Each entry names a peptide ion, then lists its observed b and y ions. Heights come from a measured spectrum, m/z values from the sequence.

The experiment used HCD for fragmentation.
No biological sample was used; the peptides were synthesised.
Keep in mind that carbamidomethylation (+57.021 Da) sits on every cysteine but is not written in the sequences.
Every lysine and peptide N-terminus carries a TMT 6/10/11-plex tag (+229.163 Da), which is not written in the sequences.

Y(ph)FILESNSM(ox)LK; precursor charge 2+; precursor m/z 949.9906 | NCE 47
376.28 40 y1
473.20 100 b1
489.36 15 y2
620.27 59 b2
733.35 38 b3
846.44 16 b4
975.48 9 b5
1062.51 2 b6
1176.55 1 b7

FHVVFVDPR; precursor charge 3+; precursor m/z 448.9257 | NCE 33
175.12 10 y1
257.65 15 b2(2+)
272.17 100 y2
307.19 22 b3(2+)
356.72 16 b4(2+)
377.24 7 b1
430.26 5 b5(2+)
514.30 45 b2
537.30 2 b7(2+)
613.37 14 b3
633.34 5 y5
712.43 6 b4
732.40 3 y6

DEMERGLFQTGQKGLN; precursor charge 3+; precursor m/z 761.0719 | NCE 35
133.06 27 y1
246.14 7 y2
345.20 100 b1
445.72 31 b5(2+)
474.24 56 b2
530.77 9 b7(2+)
604.30 13 b8(2+)
605.28 31 b3
660.42 18 y4
668.33 24 b9(2+)
718.86 11 b10(2+)
734.32 42 b4
747.37 31 b11(2+)
774.45 11 y12(2+)
788.48 9 y5
811.40 20 b12(2+)
845.50 36 y6
890.42 11 b5
904.49 20 y14(2+)
946.55 33 y7
969.01 20 y15(2+)
1018.54 27 b14(2+)
1074.61 9 y8
1221.68 7 y9
1335.66 7 b9